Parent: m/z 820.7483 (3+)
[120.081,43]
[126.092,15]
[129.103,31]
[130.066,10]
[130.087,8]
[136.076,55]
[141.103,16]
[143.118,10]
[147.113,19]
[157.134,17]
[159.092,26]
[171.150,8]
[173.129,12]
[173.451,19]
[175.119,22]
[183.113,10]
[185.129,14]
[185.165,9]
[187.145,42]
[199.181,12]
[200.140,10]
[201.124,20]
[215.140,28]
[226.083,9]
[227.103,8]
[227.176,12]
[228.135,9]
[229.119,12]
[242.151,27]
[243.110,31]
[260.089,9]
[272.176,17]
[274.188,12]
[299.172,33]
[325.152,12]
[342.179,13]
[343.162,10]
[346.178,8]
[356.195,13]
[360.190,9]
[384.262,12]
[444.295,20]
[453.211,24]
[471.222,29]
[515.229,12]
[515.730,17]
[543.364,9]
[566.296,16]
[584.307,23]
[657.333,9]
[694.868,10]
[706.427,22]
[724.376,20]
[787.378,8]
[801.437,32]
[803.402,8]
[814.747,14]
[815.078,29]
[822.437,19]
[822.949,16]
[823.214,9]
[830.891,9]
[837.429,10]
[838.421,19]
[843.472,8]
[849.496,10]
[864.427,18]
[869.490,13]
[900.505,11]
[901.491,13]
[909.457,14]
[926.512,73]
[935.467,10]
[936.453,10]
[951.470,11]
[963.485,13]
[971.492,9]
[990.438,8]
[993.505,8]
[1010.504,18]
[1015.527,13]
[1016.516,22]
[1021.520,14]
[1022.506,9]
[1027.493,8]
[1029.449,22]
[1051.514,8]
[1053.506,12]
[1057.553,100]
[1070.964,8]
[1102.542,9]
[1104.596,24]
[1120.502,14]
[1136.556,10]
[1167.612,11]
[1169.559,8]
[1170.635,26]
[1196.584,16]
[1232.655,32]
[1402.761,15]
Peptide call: QKDFQVLEYIWTANPEHSVR (90%)
Elemental formula: C112H166N30O33
Calculated mass: 2459.2234 Da
Matched intensity: 18%
Bond coverage: 9 of 19
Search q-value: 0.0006
Neutral mass: 2459.223 Da
Annotated peaks:
* 175.119 = y1
* 274.188 = y2
* 724.376 = y6
* 838.421 = y7
* 909.457 = y8
* 1010.504 = y9
* 1196.584 = y10
* 971.492 = y16 2+
* 1102.542 = y18 2+
* 120.081 = b2-H2O 2+
* 803.402 = b13-NH3 2+
* 814.747 = precursor-H2O 3+
* 815.078 = precursor-NH3 3+
* 136.076 = imm Y
* 159.092 = imm W
Further peaks fit a co-eluting peptide: EVNQIMGYYVGIVR [z=2] - b2 229.119, b3 343.162, y4 444.295, b4 471.222, y5 543.364, b5 584.307, y6 706.427, y7 869.490, y8 926.512, y9 1057.553, y10 1170.635

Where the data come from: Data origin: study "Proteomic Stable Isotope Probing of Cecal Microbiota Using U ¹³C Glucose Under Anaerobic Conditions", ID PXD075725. Experimental condition: organism: mouse cecal microbiota; treatment: 100% U-13C glucose labelling; medium: deoxygenated M9 medium with 0.3 g/L sodium thioglycolate; setting: anaerobic incubation. The enzyme used for digestion was trypsin. The measurements used Orbitrap Fusion Lumos as the mass spectrometer and HCD for fragmentation.